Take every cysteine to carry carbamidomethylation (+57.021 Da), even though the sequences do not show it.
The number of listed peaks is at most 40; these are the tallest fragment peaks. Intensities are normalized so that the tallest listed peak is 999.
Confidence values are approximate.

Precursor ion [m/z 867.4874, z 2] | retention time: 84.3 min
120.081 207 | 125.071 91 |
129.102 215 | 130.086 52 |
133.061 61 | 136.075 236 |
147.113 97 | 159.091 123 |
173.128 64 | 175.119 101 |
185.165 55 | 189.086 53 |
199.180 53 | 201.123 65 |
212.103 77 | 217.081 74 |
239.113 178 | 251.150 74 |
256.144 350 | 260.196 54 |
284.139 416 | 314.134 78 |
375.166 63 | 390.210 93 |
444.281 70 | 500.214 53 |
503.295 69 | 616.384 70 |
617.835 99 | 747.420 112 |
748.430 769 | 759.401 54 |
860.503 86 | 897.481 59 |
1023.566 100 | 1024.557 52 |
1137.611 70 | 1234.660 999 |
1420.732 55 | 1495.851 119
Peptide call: THPPAAEMVLAAITALK
Conf.: tentative
Runners-up: none
What each peak is:
120.081 207 (?) | 125.071 91 (?) |
129.102 215 (y1-H2O) | 130.086 52 (y1-NH3) |
133.061 61 (?) | 136.075 236 (?) |
147.113 97 (y1) | 159.091 123 (?) |
173.128 64 (?) | 175.119 101 (?) |
185.165 55 (?) | 189.086 53 (?) |
199.180 53 (?) | 201.123 65 (?) |
212.103 77 (?) | 217.081 74 (?) |
239.113 178 (b2) | 251.150 74 (?) |
256.144 350 (?) | 260.196 54 (y2) |
284.139 416 (?) | 314.134 78 (?) |
375.166 63 (?) | 390.210 93 (?) |
444.281 70 (?) | 500.214 53 (int(PAAEM)) |
503.295 69 (?) | 616.384 70 (?) |
617.835 99 (?) | 747.420 112 (?) |
748.430 769 (y15(2+)) | 759.401 54 (?) |
860.503 86 (?) | 897.481 59 (?) |
1023.566 100 (?) | 1024.557 52 (?) |
1137.611 70 (?) | 1234.660 999 (?) |
1420.732 55 (?) | 1495.851 119 (y15)

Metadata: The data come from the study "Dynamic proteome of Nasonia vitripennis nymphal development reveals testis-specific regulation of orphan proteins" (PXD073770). Organism of origin: Nasonia vitripennis. Protein cleavage by trypsin. Which instrument? Q Exactive HF.